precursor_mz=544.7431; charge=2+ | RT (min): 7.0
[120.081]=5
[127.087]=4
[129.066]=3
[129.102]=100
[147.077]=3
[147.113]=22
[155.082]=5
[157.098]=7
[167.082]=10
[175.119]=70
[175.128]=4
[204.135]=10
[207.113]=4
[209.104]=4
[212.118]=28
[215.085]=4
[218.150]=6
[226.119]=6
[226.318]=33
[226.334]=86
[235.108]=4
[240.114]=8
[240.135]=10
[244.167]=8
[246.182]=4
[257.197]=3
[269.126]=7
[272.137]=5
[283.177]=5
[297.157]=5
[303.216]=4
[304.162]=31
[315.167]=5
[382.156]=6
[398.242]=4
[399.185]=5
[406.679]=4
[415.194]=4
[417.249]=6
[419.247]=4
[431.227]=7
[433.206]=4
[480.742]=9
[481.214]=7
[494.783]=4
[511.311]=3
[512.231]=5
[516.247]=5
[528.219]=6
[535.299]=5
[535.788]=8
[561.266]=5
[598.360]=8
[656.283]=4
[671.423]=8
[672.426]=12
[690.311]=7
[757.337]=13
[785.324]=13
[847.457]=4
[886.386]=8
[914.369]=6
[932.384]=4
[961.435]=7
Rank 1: [-17.0265]-QMREQEER
Probability correct: 0.99
Other candidates: none
Mods: cyclisation to pyroglutamate on the N-terminus
Chemical formula: C42H69N15O17S
Explained intensity: 23%
Backbone bonds with an ion: 5 of 7
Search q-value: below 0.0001
Taxon: Rattus norvegicus
Measured neutral mass: 1087.472 Da
Peak assignments:
[120.081]=5 unknown
[127.087]=4 unknown
[129.066]=3 unknown
[129.102]=100 unknown
[147.077]=3 unknown
[147.113]=22 unknown
[155.082]=5 unknown
[157.098]=7 unknown
[167.082]=10 unknown
[175.119]=70 y1
[175.128]=4 unknown
[204.135]=10 unknown
[207.113]=4 unknown
[209.104]=4 unknown
[212.118]=28 unknown
[215.085]=4 a2
[218.150]=6 unknown
[226.119]=6 unknown
[226.318]=33 unknown
[226.334]=86 unknown
[235.108]=4 unknown
[240.114]=8 unknown
[240.135]=10 unknown
[244.167]=8 unknown
[246.182]=4 unknown
[257.197]=3 unknown
[269.126]=7 unknown
[272.137]=5 unknown
[283.177]=5 unknown
[297.157]=5 unknown
[303.216]=4 unknown
[304.162]=31 y2
[315.167]=5 unknown
[382.156]=6 b3-NH3
[398.242]=4 unknown
[399.185]=5 b3
[406.679]=4 unknown
[415.194]=4 y3-H2O
[417.249]=6 unknown
[419.247]=4 unknown
[431.227]=7 unknown
[433.206]=4 y3
[480.742]=9 unknown
[481.214]=7 unknown
[494.783]=4 unknown
[511.311]=3 unknown
[512.231]=5 unknown
[516.247]=5 unknown
[528.219]=6 b4
[535.299]=5 unknown
[535.788]=8 unknown
[561.266]=5 y4
[598.360]=8 unknown
[656.283]=4 b5
[671.423]=8 unknown
[672.426]=12 unknown
[690.311]=7 y5
[757.337]=13 unknown
[785.324]=13 b6
[847.457]=4 unknown
[886.386]=8 unknown
[914.369]=6 b7
[932.384]=4 unknown
[961.435]=7 unknown

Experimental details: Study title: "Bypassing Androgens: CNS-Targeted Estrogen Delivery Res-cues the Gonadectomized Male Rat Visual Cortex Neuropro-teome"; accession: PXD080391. Sample: Rattus norvegicus. Sample details: strain: Brown Norway; material: visual cortex; treatment: orchiectomy. Enzymatic digestion was performed using trypsin. The instrument used was Orbitrap Exploris 480.